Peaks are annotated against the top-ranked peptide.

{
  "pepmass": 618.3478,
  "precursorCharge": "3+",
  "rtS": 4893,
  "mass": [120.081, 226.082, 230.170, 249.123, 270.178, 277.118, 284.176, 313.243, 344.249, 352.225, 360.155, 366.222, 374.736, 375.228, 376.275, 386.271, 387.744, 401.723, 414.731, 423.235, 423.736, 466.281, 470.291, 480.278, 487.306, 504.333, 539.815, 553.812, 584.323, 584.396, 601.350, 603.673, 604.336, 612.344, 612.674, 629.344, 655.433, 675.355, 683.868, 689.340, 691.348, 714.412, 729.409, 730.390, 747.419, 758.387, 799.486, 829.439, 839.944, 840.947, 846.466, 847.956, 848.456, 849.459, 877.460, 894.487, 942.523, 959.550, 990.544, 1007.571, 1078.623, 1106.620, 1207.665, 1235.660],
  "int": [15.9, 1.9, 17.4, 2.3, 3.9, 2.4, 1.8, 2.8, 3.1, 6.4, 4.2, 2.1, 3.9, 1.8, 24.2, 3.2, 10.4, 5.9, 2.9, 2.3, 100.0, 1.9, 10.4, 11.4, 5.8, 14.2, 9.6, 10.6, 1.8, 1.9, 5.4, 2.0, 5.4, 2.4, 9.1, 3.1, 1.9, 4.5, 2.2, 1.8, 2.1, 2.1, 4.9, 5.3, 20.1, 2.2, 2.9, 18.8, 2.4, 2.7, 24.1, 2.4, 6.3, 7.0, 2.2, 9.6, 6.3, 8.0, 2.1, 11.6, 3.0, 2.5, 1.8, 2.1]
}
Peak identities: 376.275 -> y1 +K[+229.1629], 504.333 -> y2 +Q, 747.419 -> y4 +EN, 894.487 -> y5 +F, 1007.571 -> y6 +L, 683.868 -> y9^2 +PFD, 386.271 -> b1 +[+229.1629]-R, 366.222 -> b4^2 +TPF, 846.466 -> b5 +D, 423.736 -> b5^2, 959.550 -> b6 +L, 480.278 -> b6^2, 1106.620 -> b7 +F, 553.812 -> b7^2, 1235.660 -> b8 +E, 675.355 -> b9^2 +N, 487.306 -> y2-NH3, 601.350 -> y3-NH3, 729.409 -> y4-H2O, 730.390 -> y4-NH3, 877.460 -> y5-NH3, 990.544 -> y6-NH3, 470.291 -> b2-NH3, 284.176 -> b3-NH3^2, 714.412 -> b4-NH3, 829.439 -> b5-NH3, 414.731 -> b5-H2O^2, 942.523 -> b6-NH3, 1078.623 -> a7, 1207.665 -> a8, 612.344 -> prec-H2O^3, 612.674 -> prec-NH3^3, 249.123 -> int FE-CO, 277.118 -> int FE, 360.155 -> int PFD, 120.081 -> Imm-F, 230.170 -> intact tag
Candidate: [+229.1629]-RTPFDLFENQK[+229.1629]
Certainty: 99%
Other possibilities: none
Mods: a TMT 6/10/11-plex tag on the N-terminus and a TMT 6/10/11-plex tag on K11
Molecular formula: C79[13C]8H135N19[15N]2O23
Mass error: -1.8 ppm
Share of listed intensity explained: 79%
Bond coverage: 9 of 10
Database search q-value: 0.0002
Protein: Heat shock protein 83 (Hsp83, P02828)
Position in protein: 331-341
Species: Drosophila melanogaster
Residues the ladder does not order: P3-F4

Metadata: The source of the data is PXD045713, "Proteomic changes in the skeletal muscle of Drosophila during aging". Derived from Drosophila melanogaster. Sample details: run type: fraction series; strain: w1118; material: thorax (skeletal muscle), male; mixed conditions: age 1 week and 8 weeks; fraction: 5. The sample was digested using trypsin. Spectra were acquired by HCD fragmentation; the instrument was Orbitrap Fusion.